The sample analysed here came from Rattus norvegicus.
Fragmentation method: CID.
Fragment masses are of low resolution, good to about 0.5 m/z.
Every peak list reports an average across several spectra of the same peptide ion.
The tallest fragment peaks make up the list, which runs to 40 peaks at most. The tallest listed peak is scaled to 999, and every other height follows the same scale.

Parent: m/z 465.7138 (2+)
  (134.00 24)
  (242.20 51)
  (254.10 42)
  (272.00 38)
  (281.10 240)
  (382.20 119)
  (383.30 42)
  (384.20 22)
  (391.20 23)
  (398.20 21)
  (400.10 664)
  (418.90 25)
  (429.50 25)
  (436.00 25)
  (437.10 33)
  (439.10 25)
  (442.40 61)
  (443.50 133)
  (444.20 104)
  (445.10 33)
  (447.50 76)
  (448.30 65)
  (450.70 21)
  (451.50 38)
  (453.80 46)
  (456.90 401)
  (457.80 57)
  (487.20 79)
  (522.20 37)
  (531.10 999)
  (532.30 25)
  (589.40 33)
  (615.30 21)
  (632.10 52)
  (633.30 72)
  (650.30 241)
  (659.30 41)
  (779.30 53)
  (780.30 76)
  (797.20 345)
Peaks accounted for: y1 134.00, y2 281.10, y3 444.20, y4 531.10, y5 659.30, b3 272.00, b4 400.10, b5 487.20, b6 650.30, b7 797.20, b3-H2O 254.10, b4-H2O 382.20, b6-NH3 633.30, b7-H2O 779.30, b7-NH3 780.30, precursor-H2O++ 456.90, b4-H2O isotope 383.30, y3 isotope 445.10
Ranked matches:
#1 GTLQSYFD | 0.99
Modifications: none | Matched intensity: 80% | Cleavages seen: 5 of 7 | From protein: Glycine amidinotransferase, mitochondrial (Gatm, P50442)